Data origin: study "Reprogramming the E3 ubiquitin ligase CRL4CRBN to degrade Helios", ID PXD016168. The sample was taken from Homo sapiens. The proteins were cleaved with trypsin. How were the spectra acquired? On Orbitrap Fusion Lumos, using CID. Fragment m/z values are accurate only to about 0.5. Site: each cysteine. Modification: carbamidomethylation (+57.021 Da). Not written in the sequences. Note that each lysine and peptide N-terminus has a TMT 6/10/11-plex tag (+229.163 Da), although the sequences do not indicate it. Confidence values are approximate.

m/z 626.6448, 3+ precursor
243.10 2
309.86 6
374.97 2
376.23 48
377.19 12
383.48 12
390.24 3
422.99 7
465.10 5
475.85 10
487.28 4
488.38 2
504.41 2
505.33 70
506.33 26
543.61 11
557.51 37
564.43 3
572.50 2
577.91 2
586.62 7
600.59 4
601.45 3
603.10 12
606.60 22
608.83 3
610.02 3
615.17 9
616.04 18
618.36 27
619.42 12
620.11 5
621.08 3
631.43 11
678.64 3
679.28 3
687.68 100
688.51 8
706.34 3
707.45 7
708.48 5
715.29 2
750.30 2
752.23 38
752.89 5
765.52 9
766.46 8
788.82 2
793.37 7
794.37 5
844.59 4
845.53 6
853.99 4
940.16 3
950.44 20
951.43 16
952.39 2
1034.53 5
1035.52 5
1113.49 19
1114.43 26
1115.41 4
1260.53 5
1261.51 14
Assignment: VCGCDEYFLEK
Confidence: high
Modifications: only the fixed ones
Elemental formula: C77[13C]8H130N16[15N]2O25S2
Mass error: +1.1 ppm
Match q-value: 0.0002
From protein: Phosphatidylinositol 4,5-bisphosphate 3-kinase catalytic subunit alpha isoform (PIK3CA, P42336)
Taxon: Homo sapiens
Fragment assignments: b9++ (687.68), y2 (505.33), y1 (376.23), b10++ (752.23), b7++ (557.51), y3 (618.36), y2 M+1 (506.33), b6 (950.44), b7 (1113.49), y1 M+1 (377.19), y3 M+1 (619.42), y4++ (383.48), b6++ (475.85), y4 (765.52), y3++ (309.86), b8 (1260.53), y2-H2O (487.28), b4 (706.34)